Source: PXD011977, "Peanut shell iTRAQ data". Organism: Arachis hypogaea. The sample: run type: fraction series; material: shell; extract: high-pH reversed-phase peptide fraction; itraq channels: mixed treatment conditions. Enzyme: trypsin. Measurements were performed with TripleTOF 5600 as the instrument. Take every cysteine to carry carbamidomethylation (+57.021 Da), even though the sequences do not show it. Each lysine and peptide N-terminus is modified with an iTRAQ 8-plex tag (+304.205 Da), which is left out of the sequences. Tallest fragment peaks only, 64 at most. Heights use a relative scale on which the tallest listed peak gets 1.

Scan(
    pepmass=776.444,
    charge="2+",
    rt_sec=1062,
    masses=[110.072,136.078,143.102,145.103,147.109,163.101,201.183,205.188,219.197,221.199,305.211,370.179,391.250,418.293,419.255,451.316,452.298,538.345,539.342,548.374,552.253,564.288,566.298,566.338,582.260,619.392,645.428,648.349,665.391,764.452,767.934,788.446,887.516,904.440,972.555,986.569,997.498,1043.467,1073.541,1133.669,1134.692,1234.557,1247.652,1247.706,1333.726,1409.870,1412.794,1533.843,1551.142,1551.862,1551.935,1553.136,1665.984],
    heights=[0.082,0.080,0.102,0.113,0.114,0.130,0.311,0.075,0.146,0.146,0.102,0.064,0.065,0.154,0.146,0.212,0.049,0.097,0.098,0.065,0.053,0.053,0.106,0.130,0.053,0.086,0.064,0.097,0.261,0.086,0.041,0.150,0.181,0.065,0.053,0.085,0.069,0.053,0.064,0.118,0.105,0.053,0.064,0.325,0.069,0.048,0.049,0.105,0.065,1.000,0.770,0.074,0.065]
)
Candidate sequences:
1) NFVVSYSK - high, 99%
Modified residues: only the fixed ones; Formula: C58[13C]14H114N16[15N]2O19; Matched intensity: 22%; Bonds covered: 6 of 7; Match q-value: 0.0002; Precursor neutral mass: 1550.873 Da
What each peak is: immonium Y at 136.078, whole tag at 305.211, b1 at 419.255, y1 at 451.316, y2 at 538.345, b3 at 665.391, b4 at 764.452, prec-NH3^2 at 767.934, y4 at 788.446, y5 at 887.516, y6 at 986.569, y7 at 1133.669